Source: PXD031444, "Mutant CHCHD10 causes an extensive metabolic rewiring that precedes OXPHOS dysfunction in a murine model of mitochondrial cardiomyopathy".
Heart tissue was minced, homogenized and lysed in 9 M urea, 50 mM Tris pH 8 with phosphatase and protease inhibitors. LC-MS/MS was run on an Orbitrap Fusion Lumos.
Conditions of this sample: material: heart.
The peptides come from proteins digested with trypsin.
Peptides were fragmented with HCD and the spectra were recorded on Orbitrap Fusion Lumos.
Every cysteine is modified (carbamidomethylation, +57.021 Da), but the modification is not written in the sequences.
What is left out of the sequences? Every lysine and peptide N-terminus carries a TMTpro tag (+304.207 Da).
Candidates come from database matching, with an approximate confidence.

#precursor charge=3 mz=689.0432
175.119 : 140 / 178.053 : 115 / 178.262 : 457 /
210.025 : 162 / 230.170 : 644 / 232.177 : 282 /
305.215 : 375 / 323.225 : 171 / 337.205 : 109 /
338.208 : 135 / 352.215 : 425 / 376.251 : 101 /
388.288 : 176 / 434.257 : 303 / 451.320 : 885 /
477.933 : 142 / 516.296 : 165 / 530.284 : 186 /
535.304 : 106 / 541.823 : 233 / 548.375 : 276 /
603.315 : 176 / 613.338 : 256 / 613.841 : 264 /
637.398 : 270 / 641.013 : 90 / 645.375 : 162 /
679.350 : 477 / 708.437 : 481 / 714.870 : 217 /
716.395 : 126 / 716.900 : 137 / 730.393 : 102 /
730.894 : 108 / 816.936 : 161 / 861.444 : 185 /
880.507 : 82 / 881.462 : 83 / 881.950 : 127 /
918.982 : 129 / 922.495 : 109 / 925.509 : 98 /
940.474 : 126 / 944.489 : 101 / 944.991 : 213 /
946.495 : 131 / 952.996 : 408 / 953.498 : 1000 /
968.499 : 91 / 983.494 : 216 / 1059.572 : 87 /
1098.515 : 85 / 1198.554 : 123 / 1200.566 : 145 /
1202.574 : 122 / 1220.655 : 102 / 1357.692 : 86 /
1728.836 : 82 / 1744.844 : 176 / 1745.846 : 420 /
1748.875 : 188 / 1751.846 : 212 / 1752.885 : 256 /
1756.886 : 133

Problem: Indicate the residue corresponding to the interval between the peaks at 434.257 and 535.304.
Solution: Gap of 101.047 observed, consistent with residue mass 101.048 for threonine (T).

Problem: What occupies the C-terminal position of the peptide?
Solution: Lysine (K).

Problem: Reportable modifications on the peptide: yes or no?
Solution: No, none.

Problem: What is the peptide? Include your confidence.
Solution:
- ETKDCDAWK (prob. 99%)

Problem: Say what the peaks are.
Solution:
451.320  y1 +K
637.398  y2 +W
708.437  y3 +A
983.494  y5 +CD
1098.515  y6 +D
434.257  b1 +E
535.304  b2 +T
541.823  b4²⁺ +KD
1357.692  b6 +CD
679.350  b6²⁺
714.870  b7²⁺ +A
305.215  tag ion

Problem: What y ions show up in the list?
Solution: y1, y2, y3, y5 and y6.

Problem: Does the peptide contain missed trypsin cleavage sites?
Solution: Yes; the enzyme missed 1, after K3.